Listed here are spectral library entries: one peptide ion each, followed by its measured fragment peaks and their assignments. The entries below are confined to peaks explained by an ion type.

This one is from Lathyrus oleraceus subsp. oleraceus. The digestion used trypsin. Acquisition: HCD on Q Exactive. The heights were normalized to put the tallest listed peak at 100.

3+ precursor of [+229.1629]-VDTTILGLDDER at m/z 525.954
112.087 / 5 = immonium R-NH3
143.118 / 18 = internal-LG-CO
157.108 / 2 = y1-H2O
158.092 / 9 = y1-NH3
171.113 / 9 = internal-LG
175.119 / 45 = y1
199.181 / 3 = internal-IL-CO
203.066 / 2 = internal-DD-CO
217.082 / 4 = internal-DT
227.176 / 1 = internal-IL
229.118 / 2 = internal-LD
230.170 / 27 = cleaved tag
231.061 / 6 = internal-DD
245.076 / 5 = internal-DE
286.139 / 3 = internal-GLD
286.153 / 5 = y2-H2O
287.135 / 10 = y2-NH3
301.244 / 14 = a1
304.161 / 100 = y2
329.238 / 20 = b1
342.092 / 1 = internal-DDE-H2O
344.144 / 3 = internal-LDD
360.104 / 3 = internal-DDE
401.167 / 2 = internal-GLDD
402.162 / 4 = y3-NH3
419.188 / 22 = y3
444.266 / 55 = b2
517.190 / 4 = y4-NH3
517.318 / 8 = a3
534.216 / 10 = y4
545.313 / 37 = b3
618.366 / 28 = a4
628.350 / 41 = b4-H2O
646.361 / 65 = b4
647.300 / 7 = y5
687.295 / 3 = y6-NH3
704.321 / 40 = y6
731.449 / 9 = a5
741.435 / 6 = b5-H2O
759.445 / 12 = b5
817.405 / 13 = y7
929.549 / 1 = b7
How sure: 0.99